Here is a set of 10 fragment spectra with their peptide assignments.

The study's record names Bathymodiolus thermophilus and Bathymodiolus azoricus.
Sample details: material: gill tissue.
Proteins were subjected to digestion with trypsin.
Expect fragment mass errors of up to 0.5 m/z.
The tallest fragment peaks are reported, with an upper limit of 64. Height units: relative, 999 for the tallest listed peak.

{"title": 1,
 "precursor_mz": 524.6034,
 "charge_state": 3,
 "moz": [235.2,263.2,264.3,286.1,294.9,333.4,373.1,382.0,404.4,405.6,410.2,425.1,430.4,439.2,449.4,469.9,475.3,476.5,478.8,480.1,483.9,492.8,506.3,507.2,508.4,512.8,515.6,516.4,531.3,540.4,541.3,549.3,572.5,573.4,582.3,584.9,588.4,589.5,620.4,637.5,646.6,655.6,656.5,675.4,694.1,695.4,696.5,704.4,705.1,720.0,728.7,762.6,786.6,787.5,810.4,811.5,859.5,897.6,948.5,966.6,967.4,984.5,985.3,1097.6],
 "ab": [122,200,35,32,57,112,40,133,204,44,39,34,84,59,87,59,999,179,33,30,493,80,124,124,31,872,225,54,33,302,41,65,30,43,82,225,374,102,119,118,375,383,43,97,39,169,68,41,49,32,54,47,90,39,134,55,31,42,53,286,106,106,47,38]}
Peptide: VYFDGLDSSIAASVK
Estimated confidence: firm
PTMs: none
Matched intensity: 73%
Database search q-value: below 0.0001
Measured neutral mass: 1570.788 Da
Explained peaks:
ion	m/z
a2	235.2
b2	263.2
y6++	294.9
y3	333.4
y8++	382.0
y4	404.4
b3	410.2
y9-H2O++	430.4
y9++	439.2
b8++	449.4
y5	475.3
y5 iso1	476.5
b9-H2O++	483.9
b9++	492.8
b4-H2O	507.2
b4-H2O iso1	508.4
b10-H2O++	540.4
b10++	549.3
b5	582.3
b11++	584.9
y6	588.4
y6 iso1	589.5
b12++	620.4
y13-H2O++	646.6
y13++	655.6
y7	675.4
b6	695.4
b6 iso1	696.5
b14-H2O++	704.4
y8	762.6
b7	810.4
b7 iso1	811.5
y9-H2O	859.5
b9-H2O	966.6
b9-H2O iso1	967.4
b9	984.5
b9 iso1	985.3
b10	1097.6

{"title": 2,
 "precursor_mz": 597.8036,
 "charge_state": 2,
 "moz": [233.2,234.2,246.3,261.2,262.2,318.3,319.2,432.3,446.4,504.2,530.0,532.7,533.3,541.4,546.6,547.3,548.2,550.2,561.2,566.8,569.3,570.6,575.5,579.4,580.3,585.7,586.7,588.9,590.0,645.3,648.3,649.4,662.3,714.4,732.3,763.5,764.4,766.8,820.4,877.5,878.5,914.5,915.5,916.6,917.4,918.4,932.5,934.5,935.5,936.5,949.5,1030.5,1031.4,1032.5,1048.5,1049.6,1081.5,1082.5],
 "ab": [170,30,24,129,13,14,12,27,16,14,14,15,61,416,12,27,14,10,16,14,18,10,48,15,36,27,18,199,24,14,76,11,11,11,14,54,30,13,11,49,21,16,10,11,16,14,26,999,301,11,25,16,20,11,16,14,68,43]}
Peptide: IFGNDDSSIVK
Estimated confidence: firm
PTMs: none
Matched intensity: 83%
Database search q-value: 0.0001
Measured neutral mass: 1193.593 Da
Explained peaks:
ion	m/z
a2	233.2
y2	246.3
b2	261.2
b4	432.3
y5	533.3
y10++	541.4
b5	547.3
parent-H2O++	588.9
y6	648.3
y6 iso1	649.4
y7	763.5
y7 iso1	764.4
y8	877.5
y8 iso1	878.5
b9-NH3	932.5
y9	934.5
y9 iso1	935.5
b9	949.5
b10-NH3	1031.4
b10-NH3 iso1	1032.5
y10	1081.5
y10 iso1	1082.5

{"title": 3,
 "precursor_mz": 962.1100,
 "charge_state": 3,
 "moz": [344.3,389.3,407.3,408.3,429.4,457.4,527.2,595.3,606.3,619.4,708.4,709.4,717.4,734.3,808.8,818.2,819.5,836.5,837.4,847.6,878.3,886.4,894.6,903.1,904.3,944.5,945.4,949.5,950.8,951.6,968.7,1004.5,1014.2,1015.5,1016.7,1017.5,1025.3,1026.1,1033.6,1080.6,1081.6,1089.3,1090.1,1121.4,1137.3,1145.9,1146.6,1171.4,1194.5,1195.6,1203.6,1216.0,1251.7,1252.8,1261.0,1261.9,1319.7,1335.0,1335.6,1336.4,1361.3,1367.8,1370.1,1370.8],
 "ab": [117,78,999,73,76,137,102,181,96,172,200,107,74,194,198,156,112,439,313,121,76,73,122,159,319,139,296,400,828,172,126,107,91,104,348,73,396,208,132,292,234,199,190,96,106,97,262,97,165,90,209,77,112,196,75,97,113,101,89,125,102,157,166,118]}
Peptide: QSTQVTKEETQEEDGNMIQIDDFAK
Estimated confidence: good
PTMs: none
Matched intensity: 26%
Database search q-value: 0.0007
Measured neutral mass: 2883.308 Da
Explained peaks:
ion	m/z
y5	595.3
y6	708.4
y6 iso1	709.4
y7	836.5
b16++	903.1
y8	949.5
b17++	968.7
b18++	1025.3
y9	1080.6
y9 iso1	1081.6
b19++	1089.3
b20++	1145.9
y11	1251.7
b22++	1261.0

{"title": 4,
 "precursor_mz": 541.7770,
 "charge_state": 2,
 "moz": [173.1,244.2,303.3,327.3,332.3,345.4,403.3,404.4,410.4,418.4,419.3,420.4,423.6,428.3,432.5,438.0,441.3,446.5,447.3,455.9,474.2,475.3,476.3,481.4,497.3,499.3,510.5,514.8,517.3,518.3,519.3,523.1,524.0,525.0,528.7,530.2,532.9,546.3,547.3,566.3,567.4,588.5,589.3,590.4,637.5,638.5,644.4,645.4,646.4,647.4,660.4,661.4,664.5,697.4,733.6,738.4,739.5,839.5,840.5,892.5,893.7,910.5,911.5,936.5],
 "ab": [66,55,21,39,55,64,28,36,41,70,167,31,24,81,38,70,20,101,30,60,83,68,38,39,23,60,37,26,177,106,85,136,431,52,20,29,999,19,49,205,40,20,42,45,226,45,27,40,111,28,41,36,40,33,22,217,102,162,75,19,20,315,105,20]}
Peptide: TAATTAFSNAK
Estimated confidence: firm
PTMs: none
Matched intensity: 61%
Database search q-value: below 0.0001
Measured neutral mass: 1081.539 Da
Explained peaks:
ion	m/z
b2	173.1
b3	244.2
b4-H2O	327.3
y3	332.3
y4	419.3
b5-H2O	428.3
b6-H2O	499.3
b6	517.3
parent-H2O++	532.9
y5	566.3
y5 iso1	567.4
y6	637.5
y6 iso1	638.5
b7-H2O	646.4
b7-H2O iso1	647.4
b7	664.5
y7	738.4
y7 iso1	739.5
y8	839.5
y8 iso1	840.5
y9-H2O	892.5
y9	910.5
y9 iso1	911.5
b10	936.5

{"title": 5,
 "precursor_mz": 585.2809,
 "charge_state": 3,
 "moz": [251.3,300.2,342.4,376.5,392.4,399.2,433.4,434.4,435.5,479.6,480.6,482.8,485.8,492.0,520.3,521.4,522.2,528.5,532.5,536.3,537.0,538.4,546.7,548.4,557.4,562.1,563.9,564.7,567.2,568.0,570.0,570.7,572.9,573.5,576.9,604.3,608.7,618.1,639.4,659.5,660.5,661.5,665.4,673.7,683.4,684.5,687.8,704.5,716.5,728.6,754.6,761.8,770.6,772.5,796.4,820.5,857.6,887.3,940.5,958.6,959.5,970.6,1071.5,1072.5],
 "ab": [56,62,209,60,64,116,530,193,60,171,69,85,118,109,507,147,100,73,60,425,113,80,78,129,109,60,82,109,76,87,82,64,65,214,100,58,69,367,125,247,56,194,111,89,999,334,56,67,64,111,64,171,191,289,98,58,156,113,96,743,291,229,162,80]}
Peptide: VDEWEIDAIYSGTQK
Estimated confidence: firm
PTMs: none
Matched intensity: 61%
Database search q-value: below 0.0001
Measured neutral mass: 1752.821 Da
Explained peaks:
ion	m/z
y6++	342.4
y7++	399.2
y4	433.4
y9-H2O++	482.8
y9++	492.0
y5	520.3
y5 iso1	521.4
b9++	536.3
y10++	548.4
b10++	618.1
b5	659.5
b5 iso1	660.5
b11++	661.5
y6	683.4
y6 iso1	684.5
y13++	770.6
b6	772.5
b8-H2O	940.5
b8	958.6
b8 iso1	959.5
b9	1071.5
b9 iso1	1072.5

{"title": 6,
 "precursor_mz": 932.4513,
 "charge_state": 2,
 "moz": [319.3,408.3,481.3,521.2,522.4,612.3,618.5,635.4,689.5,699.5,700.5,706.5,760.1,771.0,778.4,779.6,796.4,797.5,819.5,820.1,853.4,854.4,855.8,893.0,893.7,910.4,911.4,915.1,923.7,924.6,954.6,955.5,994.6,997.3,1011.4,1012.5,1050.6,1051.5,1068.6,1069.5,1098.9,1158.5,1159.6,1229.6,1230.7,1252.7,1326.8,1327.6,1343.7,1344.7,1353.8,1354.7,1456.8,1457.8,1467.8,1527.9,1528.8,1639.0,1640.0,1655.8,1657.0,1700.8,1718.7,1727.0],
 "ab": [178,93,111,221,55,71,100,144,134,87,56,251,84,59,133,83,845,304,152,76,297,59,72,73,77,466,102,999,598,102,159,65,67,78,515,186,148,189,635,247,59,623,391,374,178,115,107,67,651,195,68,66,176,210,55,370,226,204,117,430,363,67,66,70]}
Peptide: HAQALNAFTNPSTNSYK
Estimated confidence: firm
PTMs: none
Matched intensity: 79%
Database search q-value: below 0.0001
Measured neutral mass: 1862.888 Da
Explained peaks:
ion	m/z
b4	408.3
b5	521.2
b5 iso1	522.4
y5	612.3
b6-NH3 or b12-NH3++	618.5
b6	635.4
b7-NH3	689.5
y6	699.5
b7	706.5
y7-H2O	778.4
y7-H2O iso1	779.6
y7	796.4
y7 iso1	797.5
y15-H2O++	819.5
b8	853.4
b8 iso1	854.4
y8	910.4
y8 iso1	911.4
parent-H2O++	923.7
b9	954.6
b9 iso1	955.5
y9-NH3	994.6
y9	1011.4
y9 iso1	1012.5
b10-H2O	1050.6
b10-NH3	1051.5
b10	1068.6
b10 iso1	1069.5
y10	1158.5
y10 iso1	1159.6
y11	1229.6
y11 iso1	1230.7
b12	1252.7
y12	1343.7
y12 iso1	1344.7
b13	1353.8
b13 iso1	1354.7
y13	1456.8
b14	1467.8
y14	1527.9
y14 iso1	1528.8
y15	1655.8
y15 iso1	1657.0
b16-NH3	1700.8
y16	1727.0

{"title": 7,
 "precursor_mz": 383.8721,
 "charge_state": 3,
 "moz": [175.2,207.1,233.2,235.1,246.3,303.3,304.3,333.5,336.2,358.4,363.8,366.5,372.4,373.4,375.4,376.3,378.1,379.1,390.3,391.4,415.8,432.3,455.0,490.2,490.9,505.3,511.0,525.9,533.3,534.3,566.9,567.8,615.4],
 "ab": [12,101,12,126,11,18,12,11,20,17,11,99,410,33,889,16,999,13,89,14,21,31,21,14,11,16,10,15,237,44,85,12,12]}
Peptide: QLKDFQSGAR
Estimated confidence: firm
PTMs: none
Matched intensity: 33%
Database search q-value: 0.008
Measured neutral mass: 1148.594 Da
Explained peaks:
ion	m/z
parent-H2O+++	378.1
y4	390.3
y4 iso1	391.4
y8++	455.0

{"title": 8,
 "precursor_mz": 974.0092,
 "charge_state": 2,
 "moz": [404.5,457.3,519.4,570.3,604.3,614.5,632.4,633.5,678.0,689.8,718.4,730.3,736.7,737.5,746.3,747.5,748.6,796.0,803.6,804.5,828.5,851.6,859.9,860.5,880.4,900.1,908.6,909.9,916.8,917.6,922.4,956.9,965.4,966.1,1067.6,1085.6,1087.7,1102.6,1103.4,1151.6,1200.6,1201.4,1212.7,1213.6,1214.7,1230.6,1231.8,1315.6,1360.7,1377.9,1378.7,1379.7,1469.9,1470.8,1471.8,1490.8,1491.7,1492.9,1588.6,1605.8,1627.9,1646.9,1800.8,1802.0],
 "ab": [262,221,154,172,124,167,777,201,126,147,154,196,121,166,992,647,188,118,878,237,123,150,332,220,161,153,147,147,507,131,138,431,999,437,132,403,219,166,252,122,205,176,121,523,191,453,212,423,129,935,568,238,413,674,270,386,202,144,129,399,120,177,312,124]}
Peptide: DLIDLFQQNLDLDKEK
Estimated confidence: firm
PTMs: none
Matched intensity: 58%
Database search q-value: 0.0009
Measured neutral mass: 1946.004 Da
Explained peaks:
ion	m/z
y3	404.5
b4	457.3
y4	519.4
b5	570.3
y5-H2O	614.5
y5	632.4
y5 iso1	633.5
y6-NH3	730.3
y12++	746.3
y13++	803.6
b7-NH3	828.5
y14++	859.9
y7	860.5
y15++	916.8
parent-H2O++	965.4
b9	1087.7
y9	1102.6
b10	1200.6
y10-H2O	1212.7
y10	1230.6
y10 iso1	1231.8
b11	1315.6
y11-NH3	1360.7
y11	1377.9
y11 iso1	1378.7
y12	1490.8
y12 iso1	1491.7
y13	1605.8
b15	1800.8
b15 iso1	1802.0

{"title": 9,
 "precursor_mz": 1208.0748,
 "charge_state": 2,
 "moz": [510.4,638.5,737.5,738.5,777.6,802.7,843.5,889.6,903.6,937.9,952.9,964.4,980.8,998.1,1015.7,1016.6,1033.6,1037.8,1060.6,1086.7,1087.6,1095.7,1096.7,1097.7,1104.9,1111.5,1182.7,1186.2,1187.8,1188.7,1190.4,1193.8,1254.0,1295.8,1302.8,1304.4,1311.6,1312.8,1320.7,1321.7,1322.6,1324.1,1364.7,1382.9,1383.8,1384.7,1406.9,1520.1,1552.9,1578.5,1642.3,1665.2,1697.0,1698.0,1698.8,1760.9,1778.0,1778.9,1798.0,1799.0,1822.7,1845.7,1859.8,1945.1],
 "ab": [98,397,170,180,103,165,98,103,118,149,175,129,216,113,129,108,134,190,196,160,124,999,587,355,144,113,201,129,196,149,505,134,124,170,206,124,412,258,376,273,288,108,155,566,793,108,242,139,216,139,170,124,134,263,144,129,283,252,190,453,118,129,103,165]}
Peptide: GDGQLFTGSGIATDPNFVFNETK
Estimated confidence: good
PTMs: none
Matched intensity: 45%
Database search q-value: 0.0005
Measured neutral mass: 2414.135 Da
Explained peaks:
ion	m/z
y5	638.5
y6	737.5
b10-NH3	903.6
b11-H2O	1015.7
b11	1033.6
b12-H2O	1086.7
y9	1095.7
y9 iso1	1096.7
y10-NH3	1193.8
b14-H2O	1302.8
y11	1311.6
y11 iso1	1312.8
b14	1320.7
b14 iso1	1321.7
y12	1382.9
y14	1552.9
y16	1697.0
b18-NH3	1760.9
b18	1778.0
b18 iso1	1778.9
y17	1798.0
y18	1945.1

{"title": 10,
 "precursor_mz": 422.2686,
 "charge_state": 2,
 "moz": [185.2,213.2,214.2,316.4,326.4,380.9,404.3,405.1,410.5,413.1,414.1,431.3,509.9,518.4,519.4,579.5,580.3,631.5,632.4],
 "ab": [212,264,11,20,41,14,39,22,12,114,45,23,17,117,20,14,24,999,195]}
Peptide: VIISLNGK
Estimated confidence: good
PTMs: none
Matched intensity: 91%
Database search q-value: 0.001
Measured neutral mass: 842.523 Da
Explained peaks:
ion	m/z
a2	185.2
b2	213.2
y6++	316.4
b3	326.4
parent-H2O++	413.1
y4	431.3
y5	518.4
y5 iso1	519.4
y6	631.5
y6 iso1	632.4